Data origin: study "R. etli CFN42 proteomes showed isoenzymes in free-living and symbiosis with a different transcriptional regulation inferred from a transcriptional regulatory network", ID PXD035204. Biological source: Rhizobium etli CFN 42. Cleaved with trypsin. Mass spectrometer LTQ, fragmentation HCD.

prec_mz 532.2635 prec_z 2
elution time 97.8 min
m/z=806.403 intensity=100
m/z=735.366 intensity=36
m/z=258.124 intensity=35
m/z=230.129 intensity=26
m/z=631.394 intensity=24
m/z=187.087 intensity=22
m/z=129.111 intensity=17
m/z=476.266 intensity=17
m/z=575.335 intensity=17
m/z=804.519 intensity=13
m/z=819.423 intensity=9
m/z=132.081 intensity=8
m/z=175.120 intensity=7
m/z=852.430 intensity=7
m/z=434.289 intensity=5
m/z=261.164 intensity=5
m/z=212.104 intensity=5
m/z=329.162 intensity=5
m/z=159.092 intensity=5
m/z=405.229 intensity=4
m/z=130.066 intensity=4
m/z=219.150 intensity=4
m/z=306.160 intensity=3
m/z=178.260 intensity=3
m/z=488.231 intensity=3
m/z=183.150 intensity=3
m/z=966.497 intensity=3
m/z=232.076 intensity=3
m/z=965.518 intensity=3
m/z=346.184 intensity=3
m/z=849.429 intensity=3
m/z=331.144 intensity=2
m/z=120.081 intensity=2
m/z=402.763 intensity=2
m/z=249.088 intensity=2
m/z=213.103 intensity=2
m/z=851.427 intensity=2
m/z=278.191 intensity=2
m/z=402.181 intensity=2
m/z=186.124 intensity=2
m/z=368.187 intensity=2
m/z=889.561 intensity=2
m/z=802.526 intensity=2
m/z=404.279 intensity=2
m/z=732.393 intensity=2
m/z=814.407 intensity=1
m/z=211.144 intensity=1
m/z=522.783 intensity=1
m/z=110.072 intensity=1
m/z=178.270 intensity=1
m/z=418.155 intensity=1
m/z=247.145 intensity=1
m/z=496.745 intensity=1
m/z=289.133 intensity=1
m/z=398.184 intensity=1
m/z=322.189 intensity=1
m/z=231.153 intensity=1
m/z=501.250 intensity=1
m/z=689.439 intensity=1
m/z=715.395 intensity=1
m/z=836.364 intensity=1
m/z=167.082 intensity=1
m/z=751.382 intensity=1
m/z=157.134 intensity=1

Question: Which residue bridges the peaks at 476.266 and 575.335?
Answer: The spacing comes out at 99.069. That corresponds to valine (V), residue mass 99.068.

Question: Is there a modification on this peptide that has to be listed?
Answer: Yes, the following: carbamidomethylation on C4.

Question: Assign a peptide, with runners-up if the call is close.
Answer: AWAC(+57.02)VAVMR
Confidence in the match: almost certain

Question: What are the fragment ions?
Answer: imm W 159.092, y1 175.120, a2 230.129, int. AC(+57.02) 232.076, b2 258.124, y2-NH3 289.133, y2 306.160, b3 329.162, int. AC(+57.02)V 331.144, y6++ 368.187, int. AC(+57.02)VA 402.181, y3 405.229, int. WAC(+57.02) 418.155, y4 476.266, y8-NH3++ 488.231, y8++ 496.745, y5 575.335, y6 735.366, y7 806.403

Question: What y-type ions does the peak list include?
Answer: y1, y2, y3, y4, y5, y6, y7 and y8.

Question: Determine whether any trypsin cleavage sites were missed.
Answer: None present.

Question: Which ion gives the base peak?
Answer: The identity of the m/z 806.403 peak is y7: the last 7 residues (ACVAVMR), charge 1+.